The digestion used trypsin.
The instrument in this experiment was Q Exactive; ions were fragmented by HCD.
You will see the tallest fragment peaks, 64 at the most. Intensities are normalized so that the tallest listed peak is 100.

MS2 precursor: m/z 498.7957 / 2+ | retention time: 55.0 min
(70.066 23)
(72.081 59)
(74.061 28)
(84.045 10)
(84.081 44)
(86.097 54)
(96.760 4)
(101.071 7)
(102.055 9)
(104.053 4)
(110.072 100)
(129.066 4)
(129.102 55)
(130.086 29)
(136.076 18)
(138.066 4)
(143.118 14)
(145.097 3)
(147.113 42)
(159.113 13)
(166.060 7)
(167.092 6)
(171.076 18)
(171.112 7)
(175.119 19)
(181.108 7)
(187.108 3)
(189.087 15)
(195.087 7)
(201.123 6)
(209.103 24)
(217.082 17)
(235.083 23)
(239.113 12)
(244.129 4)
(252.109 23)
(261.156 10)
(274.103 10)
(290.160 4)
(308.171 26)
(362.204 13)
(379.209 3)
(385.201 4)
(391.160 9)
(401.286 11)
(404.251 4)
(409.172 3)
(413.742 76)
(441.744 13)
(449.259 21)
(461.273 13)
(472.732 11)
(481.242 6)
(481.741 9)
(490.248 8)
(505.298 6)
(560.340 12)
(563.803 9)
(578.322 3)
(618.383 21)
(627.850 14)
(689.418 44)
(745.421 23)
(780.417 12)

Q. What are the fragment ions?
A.
y1 +K 147.113
y4 +SGL 404.251
y5 +T 505.298
y6 +L 618.383
y7 +A 689.418
y8²⁺ +H 413.742
y9²⁺ +A 449.259
b2 +VA 171.112
b3 +H 308.171
b4 +A 379.209
y1-H2O 129.102
y1-NH3 130.086
b3-H2O 290.160
a2 143.118
int. TS-H2O 171.076
int. AH-CO 181.108
int. TS 189.087
int. AH 209.103
imm(V) 72.081
imm(T) 74.061
imm(K-NH3) 84.081
imm(L/I) 86.097
imm(H) 110.072

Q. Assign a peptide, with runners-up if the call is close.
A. VAHALTSGLK
How sure: 0.99
Other contenders: none found
Likely also present: TDGYVVTNK/2 at m/z 498.75, with b2 217.082, y2 261.156, b3 274.103, y3 362.204, y4 461.273, y5 560.340